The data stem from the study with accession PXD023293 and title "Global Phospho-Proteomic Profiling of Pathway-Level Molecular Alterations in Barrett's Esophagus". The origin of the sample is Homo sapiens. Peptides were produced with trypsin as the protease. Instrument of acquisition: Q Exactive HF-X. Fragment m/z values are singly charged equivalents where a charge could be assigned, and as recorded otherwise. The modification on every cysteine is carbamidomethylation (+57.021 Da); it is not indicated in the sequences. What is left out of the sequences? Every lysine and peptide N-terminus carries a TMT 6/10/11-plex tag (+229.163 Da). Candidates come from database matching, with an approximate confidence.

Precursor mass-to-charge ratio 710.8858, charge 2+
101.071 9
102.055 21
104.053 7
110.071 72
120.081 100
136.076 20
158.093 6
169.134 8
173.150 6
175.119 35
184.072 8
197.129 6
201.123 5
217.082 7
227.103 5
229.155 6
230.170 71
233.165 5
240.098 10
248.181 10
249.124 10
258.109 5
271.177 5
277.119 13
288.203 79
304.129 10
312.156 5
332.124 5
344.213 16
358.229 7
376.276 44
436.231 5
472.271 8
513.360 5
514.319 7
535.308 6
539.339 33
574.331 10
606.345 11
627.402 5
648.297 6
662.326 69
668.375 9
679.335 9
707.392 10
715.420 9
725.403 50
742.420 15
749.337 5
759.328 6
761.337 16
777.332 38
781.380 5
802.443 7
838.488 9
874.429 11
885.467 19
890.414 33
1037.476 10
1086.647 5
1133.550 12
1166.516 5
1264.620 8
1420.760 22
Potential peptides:
  NLGIDFEDIR: 0.99
Modified residues: only the fixed ones
Formula: C60[13C]4H102N15[15N]O20
Precursor mass error: +0.7 ppm
Backbone bonds with an ion: 6 of 9
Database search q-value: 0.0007
Protein: Aryl hydrocarbon receptor (AHR, P35869)
Observed mass: 1419.757 Da
Stretches of unproven order: L2-G3, F6-D8
Fragment assignments:
102.055: imm. E
120.081: imm. F
158.093: y1-NH3
175.119: y1
230.170: intact tag
249.124: internal FE-CO
271.177: y2-NH3
277.119: internal FE
288.203: y2
344.213: b1
514.319: b3
627.402: b4
679.335: y5
725.403: b5-NH3
777.332: y6-NH3
1420.760: precursor